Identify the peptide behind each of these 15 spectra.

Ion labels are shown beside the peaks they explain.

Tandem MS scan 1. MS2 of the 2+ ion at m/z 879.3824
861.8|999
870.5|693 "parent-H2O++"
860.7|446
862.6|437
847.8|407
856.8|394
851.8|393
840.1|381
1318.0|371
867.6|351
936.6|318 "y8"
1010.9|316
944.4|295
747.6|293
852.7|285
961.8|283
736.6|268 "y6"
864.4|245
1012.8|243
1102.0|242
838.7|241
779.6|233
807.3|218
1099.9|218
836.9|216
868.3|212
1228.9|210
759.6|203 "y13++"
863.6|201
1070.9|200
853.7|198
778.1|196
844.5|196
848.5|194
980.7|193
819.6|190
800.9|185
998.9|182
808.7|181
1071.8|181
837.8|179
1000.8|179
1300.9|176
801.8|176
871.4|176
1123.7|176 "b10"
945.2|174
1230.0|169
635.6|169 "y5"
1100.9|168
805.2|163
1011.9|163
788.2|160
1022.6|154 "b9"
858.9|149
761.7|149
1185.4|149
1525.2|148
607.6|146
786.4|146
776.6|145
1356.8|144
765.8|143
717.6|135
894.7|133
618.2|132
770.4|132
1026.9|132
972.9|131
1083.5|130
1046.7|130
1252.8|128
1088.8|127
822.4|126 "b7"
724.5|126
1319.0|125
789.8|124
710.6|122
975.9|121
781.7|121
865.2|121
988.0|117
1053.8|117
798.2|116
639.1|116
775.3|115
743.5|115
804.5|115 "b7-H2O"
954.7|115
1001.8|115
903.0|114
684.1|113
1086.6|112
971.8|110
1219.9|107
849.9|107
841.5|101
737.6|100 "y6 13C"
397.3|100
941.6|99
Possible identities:
1) [-17.0265]-QEDSSEYEATFAELR: 90%

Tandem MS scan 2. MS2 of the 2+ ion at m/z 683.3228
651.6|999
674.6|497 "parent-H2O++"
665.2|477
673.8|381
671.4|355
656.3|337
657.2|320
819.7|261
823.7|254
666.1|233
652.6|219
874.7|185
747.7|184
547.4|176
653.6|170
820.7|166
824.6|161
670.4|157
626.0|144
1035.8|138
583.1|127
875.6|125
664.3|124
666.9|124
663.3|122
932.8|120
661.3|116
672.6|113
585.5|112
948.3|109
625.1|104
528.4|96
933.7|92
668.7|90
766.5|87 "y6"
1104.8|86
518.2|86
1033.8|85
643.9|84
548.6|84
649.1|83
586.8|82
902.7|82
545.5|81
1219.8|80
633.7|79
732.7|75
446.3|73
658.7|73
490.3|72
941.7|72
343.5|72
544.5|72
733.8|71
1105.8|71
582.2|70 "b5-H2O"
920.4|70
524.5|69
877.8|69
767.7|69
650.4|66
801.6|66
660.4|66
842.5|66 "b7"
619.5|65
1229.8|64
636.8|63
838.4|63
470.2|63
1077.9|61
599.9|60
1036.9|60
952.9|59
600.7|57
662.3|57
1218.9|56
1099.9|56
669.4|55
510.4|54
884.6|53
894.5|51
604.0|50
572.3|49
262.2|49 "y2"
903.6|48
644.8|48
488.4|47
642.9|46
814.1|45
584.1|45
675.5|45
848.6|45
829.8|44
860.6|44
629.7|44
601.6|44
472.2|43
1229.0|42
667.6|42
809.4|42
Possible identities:
1) HEM[+15.9949]SVLEVYDK: 90%

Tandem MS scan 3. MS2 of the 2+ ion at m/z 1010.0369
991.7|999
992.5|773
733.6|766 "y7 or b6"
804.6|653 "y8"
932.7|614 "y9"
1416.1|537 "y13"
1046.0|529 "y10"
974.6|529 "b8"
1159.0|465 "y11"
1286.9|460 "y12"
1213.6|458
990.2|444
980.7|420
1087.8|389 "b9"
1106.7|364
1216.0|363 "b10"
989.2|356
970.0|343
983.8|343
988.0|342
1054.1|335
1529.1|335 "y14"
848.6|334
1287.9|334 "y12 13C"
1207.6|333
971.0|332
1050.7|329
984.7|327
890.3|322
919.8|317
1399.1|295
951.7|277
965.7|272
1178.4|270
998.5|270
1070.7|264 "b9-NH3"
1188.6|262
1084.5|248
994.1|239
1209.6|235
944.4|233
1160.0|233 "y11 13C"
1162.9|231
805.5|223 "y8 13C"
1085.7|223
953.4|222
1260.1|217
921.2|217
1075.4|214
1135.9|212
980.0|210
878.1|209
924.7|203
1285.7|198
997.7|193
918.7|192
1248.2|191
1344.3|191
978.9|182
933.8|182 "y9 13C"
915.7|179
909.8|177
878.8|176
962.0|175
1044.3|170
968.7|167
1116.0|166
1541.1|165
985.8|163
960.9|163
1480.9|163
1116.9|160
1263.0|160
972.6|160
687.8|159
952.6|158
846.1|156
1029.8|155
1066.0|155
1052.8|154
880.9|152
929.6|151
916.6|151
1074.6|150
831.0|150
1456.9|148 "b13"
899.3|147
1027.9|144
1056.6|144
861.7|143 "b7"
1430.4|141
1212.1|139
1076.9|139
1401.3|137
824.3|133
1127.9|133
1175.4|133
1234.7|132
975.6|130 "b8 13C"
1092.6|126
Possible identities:
1) YDVLLEQLLQAGIDTAEK: 99%

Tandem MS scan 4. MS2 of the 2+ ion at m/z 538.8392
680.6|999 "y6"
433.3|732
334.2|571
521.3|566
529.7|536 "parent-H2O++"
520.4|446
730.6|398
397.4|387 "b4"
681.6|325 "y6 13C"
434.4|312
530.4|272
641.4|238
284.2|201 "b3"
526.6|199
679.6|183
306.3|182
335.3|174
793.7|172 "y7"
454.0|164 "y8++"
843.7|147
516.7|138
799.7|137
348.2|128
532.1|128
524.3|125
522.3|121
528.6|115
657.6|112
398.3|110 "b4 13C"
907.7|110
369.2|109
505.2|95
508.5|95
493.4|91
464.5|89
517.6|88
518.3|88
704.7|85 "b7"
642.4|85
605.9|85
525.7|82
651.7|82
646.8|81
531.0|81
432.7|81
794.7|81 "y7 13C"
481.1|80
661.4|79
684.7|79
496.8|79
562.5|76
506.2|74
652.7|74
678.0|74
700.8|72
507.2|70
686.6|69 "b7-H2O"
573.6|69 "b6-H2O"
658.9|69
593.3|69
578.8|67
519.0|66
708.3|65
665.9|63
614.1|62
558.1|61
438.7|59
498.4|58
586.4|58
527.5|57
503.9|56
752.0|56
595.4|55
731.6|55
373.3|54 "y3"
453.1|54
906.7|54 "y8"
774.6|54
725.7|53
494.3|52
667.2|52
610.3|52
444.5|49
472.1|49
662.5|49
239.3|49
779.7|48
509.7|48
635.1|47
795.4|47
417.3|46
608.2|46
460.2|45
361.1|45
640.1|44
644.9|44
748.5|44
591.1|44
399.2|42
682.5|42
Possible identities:
1) GIIIPPLPEK: 98%

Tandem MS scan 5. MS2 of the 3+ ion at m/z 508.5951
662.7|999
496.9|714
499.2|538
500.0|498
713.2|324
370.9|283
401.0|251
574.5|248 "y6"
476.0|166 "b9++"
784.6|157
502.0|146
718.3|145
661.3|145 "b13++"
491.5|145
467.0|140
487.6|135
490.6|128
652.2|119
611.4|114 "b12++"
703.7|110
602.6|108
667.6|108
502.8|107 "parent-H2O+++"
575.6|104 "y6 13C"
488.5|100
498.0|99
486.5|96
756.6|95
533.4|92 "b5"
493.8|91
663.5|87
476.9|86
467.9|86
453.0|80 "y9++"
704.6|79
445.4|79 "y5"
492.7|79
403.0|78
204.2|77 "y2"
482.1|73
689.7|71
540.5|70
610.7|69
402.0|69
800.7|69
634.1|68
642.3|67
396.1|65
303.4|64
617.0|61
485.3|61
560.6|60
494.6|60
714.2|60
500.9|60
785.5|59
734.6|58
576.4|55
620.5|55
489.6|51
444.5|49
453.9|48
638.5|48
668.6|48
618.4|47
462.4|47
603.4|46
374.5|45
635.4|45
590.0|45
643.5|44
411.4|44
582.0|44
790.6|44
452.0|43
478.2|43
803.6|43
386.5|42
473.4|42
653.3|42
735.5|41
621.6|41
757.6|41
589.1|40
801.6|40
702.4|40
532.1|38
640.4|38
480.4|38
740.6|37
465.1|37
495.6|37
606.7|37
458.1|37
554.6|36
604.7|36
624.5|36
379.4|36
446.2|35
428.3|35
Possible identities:
1) KVTGFSNSEEAAVGK: 99%

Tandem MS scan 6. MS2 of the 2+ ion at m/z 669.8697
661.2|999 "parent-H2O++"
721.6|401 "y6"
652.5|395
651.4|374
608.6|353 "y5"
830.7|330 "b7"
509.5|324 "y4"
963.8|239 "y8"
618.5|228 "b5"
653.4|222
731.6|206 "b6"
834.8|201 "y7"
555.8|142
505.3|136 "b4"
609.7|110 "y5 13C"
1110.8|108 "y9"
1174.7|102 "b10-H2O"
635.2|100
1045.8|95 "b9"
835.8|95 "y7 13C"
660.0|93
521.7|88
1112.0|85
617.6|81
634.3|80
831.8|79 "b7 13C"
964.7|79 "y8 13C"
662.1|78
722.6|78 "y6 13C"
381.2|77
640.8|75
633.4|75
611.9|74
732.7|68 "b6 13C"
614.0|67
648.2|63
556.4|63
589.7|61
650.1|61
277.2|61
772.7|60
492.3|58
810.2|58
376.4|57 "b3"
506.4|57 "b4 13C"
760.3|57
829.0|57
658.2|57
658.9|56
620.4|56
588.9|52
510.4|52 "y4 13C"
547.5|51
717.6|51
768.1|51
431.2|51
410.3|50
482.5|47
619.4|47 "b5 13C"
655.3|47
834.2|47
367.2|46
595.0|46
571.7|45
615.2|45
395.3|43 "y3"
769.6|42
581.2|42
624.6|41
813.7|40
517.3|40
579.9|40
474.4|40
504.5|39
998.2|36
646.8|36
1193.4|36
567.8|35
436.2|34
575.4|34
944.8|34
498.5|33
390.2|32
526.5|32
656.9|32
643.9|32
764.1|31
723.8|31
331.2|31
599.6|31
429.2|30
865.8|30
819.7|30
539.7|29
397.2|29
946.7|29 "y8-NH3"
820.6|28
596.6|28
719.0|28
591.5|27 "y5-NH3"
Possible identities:
1) DLFELIVNTFK: 99%

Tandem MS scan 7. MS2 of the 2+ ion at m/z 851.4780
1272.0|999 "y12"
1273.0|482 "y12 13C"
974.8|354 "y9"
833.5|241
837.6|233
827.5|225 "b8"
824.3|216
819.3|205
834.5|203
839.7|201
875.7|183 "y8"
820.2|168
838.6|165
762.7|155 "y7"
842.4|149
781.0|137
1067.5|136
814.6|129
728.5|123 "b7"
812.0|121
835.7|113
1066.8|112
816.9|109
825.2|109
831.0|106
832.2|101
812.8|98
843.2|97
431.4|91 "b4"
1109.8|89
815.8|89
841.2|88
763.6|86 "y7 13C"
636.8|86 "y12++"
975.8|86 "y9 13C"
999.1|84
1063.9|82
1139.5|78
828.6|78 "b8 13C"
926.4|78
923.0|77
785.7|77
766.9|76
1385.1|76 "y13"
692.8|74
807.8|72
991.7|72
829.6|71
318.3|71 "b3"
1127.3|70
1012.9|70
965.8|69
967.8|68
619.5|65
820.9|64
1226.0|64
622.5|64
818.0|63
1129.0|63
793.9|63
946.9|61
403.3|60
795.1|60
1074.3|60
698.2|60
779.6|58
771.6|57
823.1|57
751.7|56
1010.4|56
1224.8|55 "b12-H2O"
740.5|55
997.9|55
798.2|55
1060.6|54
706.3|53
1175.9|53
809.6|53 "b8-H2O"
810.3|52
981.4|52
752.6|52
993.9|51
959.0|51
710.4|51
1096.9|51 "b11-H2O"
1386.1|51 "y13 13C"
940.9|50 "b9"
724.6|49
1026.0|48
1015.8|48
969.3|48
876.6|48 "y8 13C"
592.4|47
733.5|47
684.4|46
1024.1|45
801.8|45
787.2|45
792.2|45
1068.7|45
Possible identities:
1) LGM[+15.9949]IPTVVISSQELAK: 90%

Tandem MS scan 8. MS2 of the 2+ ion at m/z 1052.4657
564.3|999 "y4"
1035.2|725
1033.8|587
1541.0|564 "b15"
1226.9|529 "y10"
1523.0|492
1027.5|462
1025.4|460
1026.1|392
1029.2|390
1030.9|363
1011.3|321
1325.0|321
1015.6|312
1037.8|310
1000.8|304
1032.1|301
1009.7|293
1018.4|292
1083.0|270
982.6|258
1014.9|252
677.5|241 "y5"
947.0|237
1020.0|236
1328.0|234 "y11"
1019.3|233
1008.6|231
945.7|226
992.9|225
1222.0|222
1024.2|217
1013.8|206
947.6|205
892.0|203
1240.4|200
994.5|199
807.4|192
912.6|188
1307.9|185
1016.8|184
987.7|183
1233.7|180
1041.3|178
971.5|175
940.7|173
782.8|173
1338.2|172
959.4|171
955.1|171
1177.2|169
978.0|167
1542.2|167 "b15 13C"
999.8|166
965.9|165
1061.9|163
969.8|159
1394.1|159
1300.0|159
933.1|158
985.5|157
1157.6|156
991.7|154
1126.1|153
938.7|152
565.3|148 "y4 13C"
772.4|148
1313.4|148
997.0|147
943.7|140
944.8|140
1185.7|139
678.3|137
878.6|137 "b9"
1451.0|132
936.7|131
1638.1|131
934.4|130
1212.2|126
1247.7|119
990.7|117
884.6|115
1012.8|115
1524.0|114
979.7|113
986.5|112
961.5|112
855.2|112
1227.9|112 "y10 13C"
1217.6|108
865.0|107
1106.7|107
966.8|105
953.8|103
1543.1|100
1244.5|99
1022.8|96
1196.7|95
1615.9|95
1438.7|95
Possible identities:
1) SEDETGSATPYM[+15.9949]AAIPEYR: 98%

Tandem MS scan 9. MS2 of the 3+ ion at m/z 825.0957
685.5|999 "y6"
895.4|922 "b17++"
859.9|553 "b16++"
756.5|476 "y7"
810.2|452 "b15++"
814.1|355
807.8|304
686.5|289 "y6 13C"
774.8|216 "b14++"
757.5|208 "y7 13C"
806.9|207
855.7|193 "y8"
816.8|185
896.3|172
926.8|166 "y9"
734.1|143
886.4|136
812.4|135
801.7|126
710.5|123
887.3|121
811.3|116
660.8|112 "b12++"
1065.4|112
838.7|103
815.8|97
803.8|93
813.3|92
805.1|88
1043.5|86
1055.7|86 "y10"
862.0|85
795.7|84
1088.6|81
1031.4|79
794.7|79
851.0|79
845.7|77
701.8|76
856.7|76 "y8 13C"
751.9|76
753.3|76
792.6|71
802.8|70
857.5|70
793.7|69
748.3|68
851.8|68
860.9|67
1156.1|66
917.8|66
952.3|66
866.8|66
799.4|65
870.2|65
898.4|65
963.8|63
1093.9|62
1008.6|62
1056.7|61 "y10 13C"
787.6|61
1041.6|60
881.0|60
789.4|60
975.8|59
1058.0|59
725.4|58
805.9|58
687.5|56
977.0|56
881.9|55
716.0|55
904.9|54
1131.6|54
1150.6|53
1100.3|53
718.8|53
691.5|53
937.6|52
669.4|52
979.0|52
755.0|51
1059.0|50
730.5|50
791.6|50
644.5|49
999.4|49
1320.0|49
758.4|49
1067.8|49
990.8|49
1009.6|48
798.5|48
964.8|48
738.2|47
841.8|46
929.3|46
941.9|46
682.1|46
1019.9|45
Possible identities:
1) KVDLYDNGMVAIVEAVAPELGNR: 90%

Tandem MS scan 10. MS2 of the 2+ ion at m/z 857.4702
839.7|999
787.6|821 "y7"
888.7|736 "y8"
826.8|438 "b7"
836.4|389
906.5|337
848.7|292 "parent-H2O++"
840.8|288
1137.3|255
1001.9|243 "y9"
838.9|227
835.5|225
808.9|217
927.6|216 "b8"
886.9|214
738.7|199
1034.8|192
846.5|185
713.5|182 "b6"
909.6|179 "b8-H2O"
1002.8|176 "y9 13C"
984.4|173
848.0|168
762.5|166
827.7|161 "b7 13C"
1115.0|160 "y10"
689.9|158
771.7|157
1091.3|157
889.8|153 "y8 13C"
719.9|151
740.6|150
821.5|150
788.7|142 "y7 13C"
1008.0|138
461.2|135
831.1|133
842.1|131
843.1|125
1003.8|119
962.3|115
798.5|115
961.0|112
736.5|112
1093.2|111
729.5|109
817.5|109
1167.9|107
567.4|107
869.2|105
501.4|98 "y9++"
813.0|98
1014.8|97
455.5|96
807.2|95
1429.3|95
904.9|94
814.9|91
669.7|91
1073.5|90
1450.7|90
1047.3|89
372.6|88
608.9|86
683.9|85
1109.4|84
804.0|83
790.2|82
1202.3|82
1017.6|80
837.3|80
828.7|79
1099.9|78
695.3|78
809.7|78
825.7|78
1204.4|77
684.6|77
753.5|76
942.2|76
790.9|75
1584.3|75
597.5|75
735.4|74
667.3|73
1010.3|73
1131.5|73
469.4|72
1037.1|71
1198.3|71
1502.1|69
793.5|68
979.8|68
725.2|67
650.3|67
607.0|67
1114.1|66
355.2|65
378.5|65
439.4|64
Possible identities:
1) EEVLELLTPIISDSR: 90%

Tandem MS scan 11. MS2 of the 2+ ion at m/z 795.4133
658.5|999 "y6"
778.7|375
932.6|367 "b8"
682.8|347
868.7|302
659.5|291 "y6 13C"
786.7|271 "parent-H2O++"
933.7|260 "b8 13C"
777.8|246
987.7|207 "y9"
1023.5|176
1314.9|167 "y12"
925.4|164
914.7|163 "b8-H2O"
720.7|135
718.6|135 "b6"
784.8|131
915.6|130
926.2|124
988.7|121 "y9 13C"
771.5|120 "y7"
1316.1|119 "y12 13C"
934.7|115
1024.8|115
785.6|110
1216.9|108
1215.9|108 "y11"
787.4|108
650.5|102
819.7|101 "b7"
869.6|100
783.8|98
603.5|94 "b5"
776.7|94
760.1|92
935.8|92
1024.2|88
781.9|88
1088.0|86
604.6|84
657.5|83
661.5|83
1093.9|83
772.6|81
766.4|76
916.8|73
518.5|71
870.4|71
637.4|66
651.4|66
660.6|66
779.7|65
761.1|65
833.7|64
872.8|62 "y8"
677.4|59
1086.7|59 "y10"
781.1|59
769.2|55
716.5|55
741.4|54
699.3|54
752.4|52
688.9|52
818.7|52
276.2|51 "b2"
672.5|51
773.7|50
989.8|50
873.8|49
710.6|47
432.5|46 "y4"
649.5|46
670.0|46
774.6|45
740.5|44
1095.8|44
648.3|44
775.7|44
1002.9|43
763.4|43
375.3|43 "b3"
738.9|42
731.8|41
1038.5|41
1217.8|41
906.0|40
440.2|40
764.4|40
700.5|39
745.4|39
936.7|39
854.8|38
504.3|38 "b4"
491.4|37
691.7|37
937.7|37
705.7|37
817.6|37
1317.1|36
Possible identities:
1) FQVEVDTIPESGLR: 99%

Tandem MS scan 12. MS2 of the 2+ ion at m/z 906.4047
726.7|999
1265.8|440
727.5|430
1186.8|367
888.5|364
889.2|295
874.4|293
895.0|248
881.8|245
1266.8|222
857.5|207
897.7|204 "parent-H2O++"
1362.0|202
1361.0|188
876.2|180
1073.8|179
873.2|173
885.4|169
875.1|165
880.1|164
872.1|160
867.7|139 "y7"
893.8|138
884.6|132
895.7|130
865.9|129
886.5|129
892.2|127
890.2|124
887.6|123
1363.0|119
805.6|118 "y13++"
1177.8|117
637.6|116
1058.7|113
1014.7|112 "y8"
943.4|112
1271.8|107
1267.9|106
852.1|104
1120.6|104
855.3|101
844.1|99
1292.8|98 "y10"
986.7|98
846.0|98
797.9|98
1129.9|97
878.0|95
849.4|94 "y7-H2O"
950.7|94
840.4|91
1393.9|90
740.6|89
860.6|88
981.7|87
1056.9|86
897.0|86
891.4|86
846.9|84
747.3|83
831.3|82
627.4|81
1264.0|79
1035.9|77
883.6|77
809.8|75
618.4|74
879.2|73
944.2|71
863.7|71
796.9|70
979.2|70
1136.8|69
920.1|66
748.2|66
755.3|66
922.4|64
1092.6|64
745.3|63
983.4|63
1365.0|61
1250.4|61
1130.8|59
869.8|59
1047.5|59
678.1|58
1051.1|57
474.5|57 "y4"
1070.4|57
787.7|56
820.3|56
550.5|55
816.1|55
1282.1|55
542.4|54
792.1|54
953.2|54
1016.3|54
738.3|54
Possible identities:
1) TTSETDYM[+15.9949]TEYVVTR: 90%

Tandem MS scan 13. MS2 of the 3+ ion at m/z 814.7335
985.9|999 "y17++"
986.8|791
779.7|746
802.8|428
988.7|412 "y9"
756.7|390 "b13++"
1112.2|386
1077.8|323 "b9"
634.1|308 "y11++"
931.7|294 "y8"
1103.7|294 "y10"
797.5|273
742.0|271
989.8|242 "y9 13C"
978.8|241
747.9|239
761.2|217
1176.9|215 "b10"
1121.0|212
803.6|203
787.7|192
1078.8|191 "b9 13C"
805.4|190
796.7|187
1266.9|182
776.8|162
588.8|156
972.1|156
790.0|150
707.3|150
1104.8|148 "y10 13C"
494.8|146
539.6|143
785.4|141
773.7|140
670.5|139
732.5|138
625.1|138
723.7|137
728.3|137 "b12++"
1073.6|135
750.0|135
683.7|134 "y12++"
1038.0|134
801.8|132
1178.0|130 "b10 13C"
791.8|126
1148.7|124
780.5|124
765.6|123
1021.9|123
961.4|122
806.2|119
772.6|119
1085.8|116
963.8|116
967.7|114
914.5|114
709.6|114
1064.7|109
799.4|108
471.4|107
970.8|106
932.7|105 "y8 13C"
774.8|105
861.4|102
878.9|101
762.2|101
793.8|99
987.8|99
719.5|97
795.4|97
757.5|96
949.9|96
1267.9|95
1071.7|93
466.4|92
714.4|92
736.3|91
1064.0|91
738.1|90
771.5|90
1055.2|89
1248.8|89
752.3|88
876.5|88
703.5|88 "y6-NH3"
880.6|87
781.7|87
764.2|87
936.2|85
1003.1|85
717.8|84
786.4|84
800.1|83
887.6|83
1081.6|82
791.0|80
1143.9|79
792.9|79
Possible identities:
1) VFKPEYDVVVYDGPNSDETLR: 90%

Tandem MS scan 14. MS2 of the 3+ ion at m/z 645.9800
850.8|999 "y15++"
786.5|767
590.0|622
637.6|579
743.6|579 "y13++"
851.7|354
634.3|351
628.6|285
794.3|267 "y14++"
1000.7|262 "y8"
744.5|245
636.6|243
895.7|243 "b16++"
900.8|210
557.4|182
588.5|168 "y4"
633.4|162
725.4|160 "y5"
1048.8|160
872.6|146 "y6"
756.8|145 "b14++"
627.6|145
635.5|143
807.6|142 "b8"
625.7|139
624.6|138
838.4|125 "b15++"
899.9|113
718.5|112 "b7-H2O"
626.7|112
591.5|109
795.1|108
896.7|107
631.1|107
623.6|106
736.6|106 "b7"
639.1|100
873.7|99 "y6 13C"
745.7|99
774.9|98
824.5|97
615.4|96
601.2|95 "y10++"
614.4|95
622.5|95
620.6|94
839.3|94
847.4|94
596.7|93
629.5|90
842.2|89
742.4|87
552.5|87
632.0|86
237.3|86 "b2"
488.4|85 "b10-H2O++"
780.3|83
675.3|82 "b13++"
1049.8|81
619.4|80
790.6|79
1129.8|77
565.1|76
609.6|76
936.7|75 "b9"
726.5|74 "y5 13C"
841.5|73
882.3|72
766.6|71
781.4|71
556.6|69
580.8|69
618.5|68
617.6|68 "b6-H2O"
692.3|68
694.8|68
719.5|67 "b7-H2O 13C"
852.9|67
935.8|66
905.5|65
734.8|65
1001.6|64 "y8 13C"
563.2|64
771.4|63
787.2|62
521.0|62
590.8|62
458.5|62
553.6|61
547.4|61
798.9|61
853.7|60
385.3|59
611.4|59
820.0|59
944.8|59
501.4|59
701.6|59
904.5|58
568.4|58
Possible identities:
1) HVITPSTAEGAFHYYDK: 99%

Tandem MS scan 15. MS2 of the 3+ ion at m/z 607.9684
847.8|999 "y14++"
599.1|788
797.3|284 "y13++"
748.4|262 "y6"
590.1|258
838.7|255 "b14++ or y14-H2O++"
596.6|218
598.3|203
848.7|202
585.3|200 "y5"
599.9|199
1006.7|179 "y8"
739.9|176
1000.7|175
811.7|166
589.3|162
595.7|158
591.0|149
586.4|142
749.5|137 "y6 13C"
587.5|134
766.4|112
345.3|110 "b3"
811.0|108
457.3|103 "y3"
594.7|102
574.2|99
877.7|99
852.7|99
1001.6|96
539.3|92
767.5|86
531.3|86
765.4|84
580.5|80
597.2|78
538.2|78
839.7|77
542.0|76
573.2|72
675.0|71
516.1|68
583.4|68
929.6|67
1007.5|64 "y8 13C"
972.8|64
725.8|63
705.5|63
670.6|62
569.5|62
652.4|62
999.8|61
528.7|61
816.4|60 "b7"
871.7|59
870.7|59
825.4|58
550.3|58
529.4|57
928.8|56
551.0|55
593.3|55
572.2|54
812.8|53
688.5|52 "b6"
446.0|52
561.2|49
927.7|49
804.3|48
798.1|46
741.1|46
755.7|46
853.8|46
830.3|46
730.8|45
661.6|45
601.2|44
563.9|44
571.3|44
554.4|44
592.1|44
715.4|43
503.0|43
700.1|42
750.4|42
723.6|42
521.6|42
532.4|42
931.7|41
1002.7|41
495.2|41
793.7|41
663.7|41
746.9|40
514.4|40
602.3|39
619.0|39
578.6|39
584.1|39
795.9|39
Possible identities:
1) KTDEITKEEYGAFYK: 99%

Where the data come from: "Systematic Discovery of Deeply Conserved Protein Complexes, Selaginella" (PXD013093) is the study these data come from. The biological source of the sample is Selaginella moellendorffii. Digested with trypsin. Instrument for these spectra: Orbitrap Fusion Lumos. MS2 resolution: low (0.5 m/z tolerance).